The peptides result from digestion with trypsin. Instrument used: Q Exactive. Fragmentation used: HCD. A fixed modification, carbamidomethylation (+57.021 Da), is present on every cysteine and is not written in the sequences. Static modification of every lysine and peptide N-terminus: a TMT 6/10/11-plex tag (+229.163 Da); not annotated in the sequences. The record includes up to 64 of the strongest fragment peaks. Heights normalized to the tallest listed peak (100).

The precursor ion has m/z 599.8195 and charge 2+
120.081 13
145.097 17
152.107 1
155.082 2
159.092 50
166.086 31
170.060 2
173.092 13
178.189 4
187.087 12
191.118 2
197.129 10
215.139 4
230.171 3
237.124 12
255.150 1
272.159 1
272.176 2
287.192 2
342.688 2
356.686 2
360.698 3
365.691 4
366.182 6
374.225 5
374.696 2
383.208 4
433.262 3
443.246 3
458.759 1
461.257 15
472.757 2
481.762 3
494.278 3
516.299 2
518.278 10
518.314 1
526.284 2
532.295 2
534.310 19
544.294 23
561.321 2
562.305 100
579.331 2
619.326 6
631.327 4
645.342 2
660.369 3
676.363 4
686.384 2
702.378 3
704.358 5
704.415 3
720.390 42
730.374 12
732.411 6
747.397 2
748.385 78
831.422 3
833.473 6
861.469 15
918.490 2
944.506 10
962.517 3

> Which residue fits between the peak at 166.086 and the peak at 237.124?
gap=71.038; residue=alanine (A); residue mass=71.037

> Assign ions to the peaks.
120.081 immonium F; 145.097 int TA-CO; 155.082 int TA-H2O; 159.092 immonium W; 166.086 y1; 173.092 int TA; 197.129 int LT-H2O; 215.139 int LT; 230.171 intact tag; 237.124 y2; 287.192 b1; 374.225 b2; 433.262 a3; 443.246 b3-H2O; 461.257 b3; 534.310 a4; 544.294 b4-H2O; 562.305 b4; 619.326 y5-H2O; 720.390 a5; 730.374 b5-H2O; 748.385 b5; 833.473 a6; 861.469 b6; 944.506 b7-H2O; 962.517 b7

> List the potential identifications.
GSSTWLTAF, probability 99%

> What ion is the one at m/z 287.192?
Peak at m/z 287.192, assigned b1: the first residue (G), charge 1+.

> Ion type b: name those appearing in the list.
b1, b2, b3, b4, b5, b6 and b7.